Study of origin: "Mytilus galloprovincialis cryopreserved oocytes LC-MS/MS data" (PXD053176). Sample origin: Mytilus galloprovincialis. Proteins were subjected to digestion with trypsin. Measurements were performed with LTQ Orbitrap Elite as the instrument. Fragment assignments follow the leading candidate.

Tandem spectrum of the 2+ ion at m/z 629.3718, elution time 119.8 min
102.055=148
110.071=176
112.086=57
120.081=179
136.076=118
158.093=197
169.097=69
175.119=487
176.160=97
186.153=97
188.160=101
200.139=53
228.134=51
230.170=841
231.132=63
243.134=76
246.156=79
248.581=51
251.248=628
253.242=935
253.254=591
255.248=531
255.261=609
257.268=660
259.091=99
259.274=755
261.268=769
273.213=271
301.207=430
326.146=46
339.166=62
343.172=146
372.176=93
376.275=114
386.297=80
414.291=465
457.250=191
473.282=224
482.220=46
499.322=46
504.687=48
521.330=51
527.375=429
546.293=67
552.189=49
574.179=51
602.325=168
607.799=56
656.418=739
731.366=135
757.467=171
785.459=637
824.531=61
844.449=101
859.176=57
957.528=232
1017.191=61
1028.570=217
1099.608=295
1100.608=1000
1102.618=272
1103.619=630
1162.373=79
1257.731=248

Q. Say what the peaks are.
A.
| m/z | ion |
|---|---|
| 175.119 | y1 +R |
| 246.156 | y2 +A |
| 473.282 | y4 +LN |
| 602.325 | y5 +E |
| 731.366 | y6 +E |
| 844.449 | y7 +L |
| 957.528 | y8 +L |
| 301.207 | b1 +[TMT6plex]-A |
| 414.291 | b2 +L |
| 527.375 | b3 +L |
| 656.418 | b4 +E |
| 785.459 | b5 +E |
| 158.093 | y1-NH3 |
| 343.172 | y3-NH3 |
| 273.213 | a1 |
| 386.297 | a2 |
| 757.467 | a5 |
| 1257.731 | p |
| 372.176 | internal-LEE |
| 102.055 | E immonium |
| 112.086 | R-NH3 immonium |
| 230.170 | intact tag |

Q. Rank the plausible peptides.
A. [TMT6plex]-ALLEELNAR
Match confidence: confident

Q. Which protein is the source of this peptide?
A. Uncharacterized protein (MGAL_10B036101, A0A8B6FU48), residues 27 to 35.

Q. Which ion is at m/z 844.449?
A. m/z 844.449 is due to y7, that is, the last 7 residues (LEELNAR), charge 1+.

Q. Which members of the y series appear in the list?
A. y1, y2, y4, y5, y6, y7 and y8.

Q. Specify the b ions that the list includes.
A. b1, b2, b3, b4 and b5.